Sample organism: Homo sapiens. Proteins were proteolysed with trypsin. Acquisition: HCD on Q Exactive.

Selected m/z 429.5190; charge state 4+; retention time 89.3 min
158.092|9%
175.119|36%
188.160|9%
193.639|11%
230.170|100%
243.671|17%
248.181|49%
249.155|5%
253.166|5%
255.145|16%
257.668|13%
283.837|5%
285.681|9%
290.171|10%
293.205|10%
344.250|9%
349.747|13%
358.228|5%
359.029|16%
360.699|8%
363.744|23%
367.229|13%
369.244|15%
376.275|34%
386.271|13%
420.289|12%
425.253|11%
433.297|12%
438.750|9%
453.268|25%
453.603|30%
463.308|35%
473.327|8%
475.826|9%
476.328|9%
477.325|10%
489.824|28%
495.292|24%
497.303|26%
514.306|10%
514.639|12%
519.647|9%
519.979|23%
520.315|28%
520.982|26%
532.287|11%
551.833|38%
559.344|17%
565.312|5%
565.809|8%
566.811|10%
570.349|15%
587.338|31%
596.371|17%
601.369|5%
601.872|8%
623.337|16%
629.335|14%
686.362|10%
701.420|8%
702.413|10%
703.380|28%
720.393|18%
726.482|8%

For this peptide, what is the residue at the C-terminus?
Lysine, symbol K.

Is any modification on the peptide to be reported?
Yes, it has a TMT 6/10/11-plex tag on the N-terminus, carbamidomethylation on C8 and a TMT 6/10/11-plex tag on K10.

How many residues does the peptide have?
Residues: 10.

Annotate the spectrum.
b_1++ 193.639 | whole tag 230.170 | b_2-NH3++ 249.155 | b_2++ 257.668 | y_4++ 360.699 | b_4++ 363.744 | y_1 376.275 | b_1 386.271 | b_5++ 420.289 | y_5++ 438.750 | y_2 463.308 | b_6-NH3++ 489.824 | y_6++ 495.292 | b_2-NH3 497.303 | y_7++ 551.833 | b_3-NH3 596.371 | y_8++ 601.369 | y_3 623.337 | y_4 720.393 | b_4 726.482

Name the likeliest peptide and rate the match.
(tmt)-RQVLIRPC(cam)SK(tmt)
How sure: high, 99%

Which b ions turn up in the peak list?
b1, b2, b4 and b5.

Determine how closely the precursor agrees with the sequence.
Calculated m/z 429.5183 implies an error of +1.6 ppm.

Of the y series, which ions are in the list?
y1, y2, y3, y4, y5, y6, y7 and y8.